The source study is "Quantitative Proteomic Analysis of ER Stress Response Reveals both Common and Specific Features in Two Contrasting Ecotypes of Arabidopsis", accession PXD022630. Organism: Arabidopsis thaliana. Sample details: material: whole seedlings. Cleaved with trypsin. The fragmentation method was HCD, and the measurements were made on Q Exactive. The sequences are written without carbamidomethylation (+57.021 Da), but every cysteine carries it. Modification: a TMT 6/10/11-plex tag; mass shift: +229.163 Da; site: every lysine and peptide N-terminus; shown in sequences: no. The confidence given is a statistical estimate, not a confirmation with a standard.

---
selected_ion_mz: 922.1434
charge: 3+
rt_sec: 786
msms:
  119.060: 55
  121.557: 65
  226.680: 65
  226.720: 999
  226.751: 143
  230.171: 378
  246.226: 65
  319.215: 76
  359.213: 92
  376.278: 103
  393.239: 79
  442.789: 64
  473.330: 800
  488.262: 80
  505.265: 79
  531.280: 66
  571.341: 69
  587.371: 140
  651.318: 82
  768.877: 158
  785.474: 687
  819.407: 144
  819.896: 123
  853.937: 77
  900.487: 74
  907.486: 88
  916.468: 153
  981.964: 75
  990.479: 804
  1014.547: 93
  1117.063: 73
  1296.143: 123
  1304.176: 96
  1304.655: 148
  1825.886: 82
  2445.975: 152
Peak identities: 376.278 = y1; 473.330 = y2; 587.371 = y3; 785.474 = y5; 393.239 = y5++; 900.487 = y6; 1014.547 = y7; 359.213 = b1; 488.262 = b2; 651.318 = b3; 505.265 = b6++; 768.877 = b11++; 819.407 = b12++; 990.479 = b15++; 981.964 = b15-NH3++; 916.468 = prec-NH3+++; 230.171 = intact tag; 819.896 = b12++ isotope
Best hit: EEYTTRPATEETINDPTNPK
Certainty: 90%
Theoretical neutral mass: 2763.3969 Da; Precursor error: +4.2 ppm; Bond coverage: 12 of 19; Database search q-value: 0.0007; Residues whose order the peaks leave open: T4-R6, P7-E11, P16-T17